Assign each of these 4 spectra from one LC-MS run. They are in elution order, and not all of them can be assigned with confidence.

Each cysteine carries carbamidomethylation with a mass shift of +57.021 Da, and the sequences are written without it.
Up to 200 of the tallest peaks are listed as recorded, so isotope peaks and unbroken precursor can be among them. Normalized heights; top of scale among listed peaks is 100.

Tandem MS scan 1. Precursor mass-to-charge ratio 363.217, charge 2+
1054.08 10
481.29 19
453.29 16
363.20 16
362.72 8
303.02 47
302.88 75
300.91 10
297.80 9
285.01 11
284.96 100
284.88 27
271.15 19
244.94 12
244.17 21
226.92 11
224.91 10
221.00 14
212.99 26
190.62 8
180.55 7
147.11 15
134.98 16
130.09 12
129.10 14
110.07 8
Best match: not identified

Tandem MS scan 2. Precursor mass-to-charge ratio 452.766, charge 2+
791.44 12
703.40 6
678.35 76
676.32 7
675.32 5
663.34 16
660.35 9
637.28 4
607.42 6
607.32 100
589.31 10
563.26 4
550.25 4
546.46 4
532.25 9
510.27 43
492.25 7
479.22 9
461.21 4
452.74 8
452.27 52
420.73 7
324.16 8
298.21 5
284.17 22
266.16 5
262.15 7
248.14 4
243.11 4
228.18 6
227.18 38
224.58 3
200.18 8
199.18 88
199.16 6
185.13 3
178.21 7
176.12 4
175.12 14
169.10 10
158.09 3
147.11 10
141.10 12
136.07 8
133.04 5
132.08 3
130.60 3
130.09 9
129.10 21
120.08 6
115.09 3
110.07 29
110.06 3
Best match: LLAPTYAR [90%]
Elemental formula: C42H69N11O11; Calculated monoisotopic mass: 903.5178 Da; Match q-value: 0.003
Identified fragments:
  175.12 y1 +R
  510.27 y4 +TYA
  607.32 y5 +P
  678.35 y6 +A
  791.44 y7 +L
  227.18 b2 +LL
  298.21 b3 +A
  158.09 y1-NH3
  492.25 y4-H2O
  589.31 y5-H2O
  660.35 y6-H2O
  199.18 a2
  141.10 int. AP-CO
  169.10 int. AP
  185.13 int. LA
  136.07 immonium Y
  176.12 y1 M+1
  200.18 a2 M+1
  228.18 b2 M+1

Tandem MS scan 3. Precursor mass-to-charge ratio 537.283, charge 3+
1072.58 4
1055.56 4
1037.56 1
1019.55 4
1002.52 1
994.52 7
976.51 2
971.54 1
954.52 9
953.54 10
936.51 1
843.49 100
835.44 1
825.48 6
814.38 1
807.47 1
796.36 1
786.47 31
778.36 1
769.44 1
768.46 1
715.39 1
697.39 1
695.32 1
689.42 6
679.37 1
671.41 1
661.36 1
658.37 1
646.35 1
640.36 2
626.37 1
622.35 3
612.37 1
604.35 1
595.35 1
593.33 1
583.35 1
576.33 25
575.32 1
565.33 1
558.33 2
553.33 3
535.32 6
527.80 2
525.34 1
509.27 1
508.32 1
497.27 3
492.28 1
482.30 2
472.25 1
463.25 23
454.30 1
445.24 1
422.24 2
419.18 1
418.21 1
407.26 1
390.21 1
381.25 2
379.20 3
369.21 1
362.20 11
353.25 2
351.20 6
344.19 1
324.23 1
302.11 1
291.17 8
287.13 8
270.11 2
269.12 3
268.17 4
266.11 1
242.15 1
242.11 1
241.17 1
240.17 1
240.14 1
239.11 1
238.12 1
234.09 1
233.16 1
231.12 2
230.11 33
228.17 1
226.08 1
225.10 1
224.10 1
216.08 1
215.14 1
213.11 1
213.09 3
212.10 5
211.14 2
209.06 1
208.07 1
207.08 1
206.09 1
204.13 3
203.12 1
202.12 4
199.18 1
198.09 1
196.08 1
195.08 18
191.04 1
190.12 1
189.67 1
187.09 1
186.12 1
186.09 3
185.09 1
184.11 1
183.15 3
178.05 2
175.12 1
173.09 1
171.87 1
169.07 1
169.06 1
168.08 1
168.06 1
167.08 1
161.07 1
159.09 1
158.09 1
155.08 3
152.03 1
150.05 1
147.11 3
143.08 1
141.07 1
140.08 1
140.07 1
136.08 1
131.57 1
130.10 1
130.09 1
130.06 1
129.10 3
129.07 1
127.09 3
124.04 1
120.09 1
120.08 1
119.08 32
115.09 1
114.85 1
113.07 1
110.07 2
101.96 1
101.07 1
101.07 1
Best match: none found

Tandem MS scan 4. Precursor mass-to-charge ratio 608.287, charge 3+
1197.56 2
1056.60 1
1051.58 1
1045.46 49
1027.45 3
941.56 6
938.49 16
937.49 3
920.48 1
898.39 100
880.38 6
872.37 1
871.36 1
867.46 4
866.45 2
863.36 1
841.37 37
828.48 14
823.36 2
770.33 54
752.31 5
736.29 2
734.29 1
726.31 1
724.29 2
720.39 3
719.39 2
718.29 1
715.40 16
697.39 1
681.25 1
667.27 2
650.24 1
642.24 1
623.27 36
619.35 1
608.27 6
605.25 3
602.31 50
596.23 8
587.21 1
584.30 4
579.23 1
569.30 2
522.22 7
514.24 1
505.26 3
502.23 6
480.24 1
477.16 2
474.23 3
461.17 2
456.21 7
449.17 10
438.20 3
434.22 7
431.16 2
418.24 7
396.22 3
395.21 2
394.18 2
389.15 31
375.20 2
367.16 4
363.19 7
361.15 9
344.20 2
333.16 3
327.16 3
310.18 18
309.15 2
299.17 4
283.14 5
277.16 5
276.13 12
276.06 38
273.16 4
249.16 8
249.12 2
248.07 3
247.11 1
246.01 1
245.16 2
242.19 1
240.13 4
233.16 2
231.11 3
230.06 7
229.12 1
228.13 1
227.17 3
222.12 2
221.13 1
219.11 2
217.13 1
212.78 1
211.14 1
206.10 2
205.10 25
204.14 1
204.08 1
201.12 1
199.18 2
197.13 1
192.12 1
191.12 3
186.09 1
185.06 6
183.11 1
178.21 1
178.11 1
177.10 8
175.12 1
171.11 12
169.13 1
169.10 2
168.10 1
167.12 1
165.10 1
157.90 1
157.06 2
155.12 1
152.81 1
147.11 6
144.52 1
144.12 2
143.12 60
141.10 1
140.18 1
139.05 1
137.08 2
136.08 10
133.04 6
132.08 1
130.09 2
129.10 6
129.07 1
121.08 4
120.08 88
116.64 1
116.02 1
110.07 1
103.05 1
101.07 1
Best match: no reliable match

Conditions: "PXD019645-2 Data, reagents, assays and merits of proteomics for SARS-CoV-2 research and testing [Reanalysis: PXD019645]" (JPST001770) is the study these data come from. Proteolysis: trypsin. Note that the instrument was Orbitrap Fusion Lumos.